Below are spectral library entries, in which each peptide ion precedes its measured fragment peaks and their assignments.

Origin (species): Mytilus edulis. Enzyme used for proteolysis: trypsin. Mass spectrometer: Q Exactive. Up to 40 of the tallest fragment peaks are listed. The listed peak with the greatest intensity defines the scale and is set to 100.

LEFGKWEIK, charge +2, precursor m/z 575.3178
84.044 12 immonium E-H2O
84.081 21 immonium K-NH3
86.096 100 immonium L/I
88.039 4
101.071 6
102.055 9 immonium E
110.071 13
120.080 32 immonium F
129.102 27 y1-H2O
130.086 12 y1-NH3
136.075 24
143.117 9
147.112 15 y1
159.091 4 immonium W
171.112 5
171.148 5
175.118 8
185.164 11
186.122 5 int GK
197.128 5
199.180 10
200.138 5
201.122 11
213.159 5
215.138 23 a2
227.174 6
243.133 13 b2
249.124 3
260.195 8 y2
454.250 4 y7²⁺
511.207 4
589.325 3
648.308 5
760.438 7 y6
761.401 4 b6
810.365 5
833.458 4
907.503 11 y7
923.451 6
1036.534 5 y8
Estimated probability: 0.99

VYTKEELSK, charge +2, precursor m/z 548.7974
84.045 11 immonium E-H2O
84.081 49 immonium K-NH3
86.097 23 immonium L/I
101.071 6
102.055 6 immonium E
110.071 23
120.080 11
129.102 64 y1-H2O
130.086 20 y1-NH3
136.075 100 immonium Y
147.113 26 y1
157.097 3
175.118 10
216.133 8 y2-H2O
230.149 10 int TK
234.144 15 y2
235.143 67 a2
251.150 9
258.143 6 int KE
263.138 17 b2
272.171 34
276.166 7
347.229 6 y3
417.728 10 y7²⁺
476.270 10 y4
499.262 18 y8²⁺
540.276 3
587.300 9 y5-H2O
601.317 9
603.309 6 b5-H2O
605.312 20 y5
688.348 6
733.405 22 y6
750.366 10 b6
793.409 7
816.438 8 y7-H2O
821.404 8
834.455 53 y7
845.413 8
997.512 14 y8
Estimated probability: 0.99